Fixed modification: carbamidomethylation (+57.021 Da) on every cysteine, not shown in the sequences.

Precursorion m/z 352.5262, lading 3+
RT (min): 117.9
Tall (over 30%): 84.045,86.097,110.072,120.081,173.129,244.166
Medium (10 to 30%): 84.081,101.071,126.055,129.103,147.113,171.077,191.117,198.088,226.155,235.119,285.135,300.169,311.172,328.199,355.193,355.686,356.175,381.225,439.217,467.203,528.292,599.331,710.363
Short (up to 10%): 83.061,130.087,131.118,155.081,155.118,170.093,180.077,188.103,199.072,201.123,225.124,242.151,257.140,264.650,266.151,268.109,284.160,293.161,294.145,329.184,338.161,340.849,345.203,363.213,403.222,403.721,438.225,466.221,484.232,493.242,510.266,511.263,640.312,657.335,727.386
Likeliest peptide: QSIQAFHPK - near certain, 99%
PTMs: none
Chemical formula: C48H74N14O13
Intensity explained: 80%
Bond coverage: 6 of 8
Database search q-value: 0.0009
Source protein: Bifunctional DNA-directed RNA polymerase subunit beta-beta' (rpoBC, O25806)
Neutral mass: 1054.557 Da
Residues whose order the peaks leave open: Q1-I3
Fragment ions:
ion	m/z
Q-NH3 immonium	84.045
K-NH3 immonium	84.081
L/I immonium	86.097
a1	101.071
H immonium	110.072
F immonium	120.081
y1-H2O	129.103
y1-NH3	130.087
y1	147.113
int. SI-CO	173.129
a2	188.103
y3++	191.117
b2-H2O	198.088
b2-NH3	199.072
int. SI	201.123
y2-H2O	226.155
int. HP	235.119
int. IQ	242.151
y2	244.166
int. FH-CO	257.140
y4++	264.650
int. FH	285.135
y5++	300.169
b3-H2O	311.172
b3	329.184
y6-NH3++	355.686
int. AFH	356.175
y3-H2O	363.213
y3	381.225
int. QAFH	484.232
b5-H2O	510.266
y4-NH3	511.263
y4	528.292
y5	599.331
b6-H2O	657.335
y6-NH3	710.363
y6	727.386

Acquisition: Experimental condition: organism: Helicobacter pylori. The protease used was trypsin.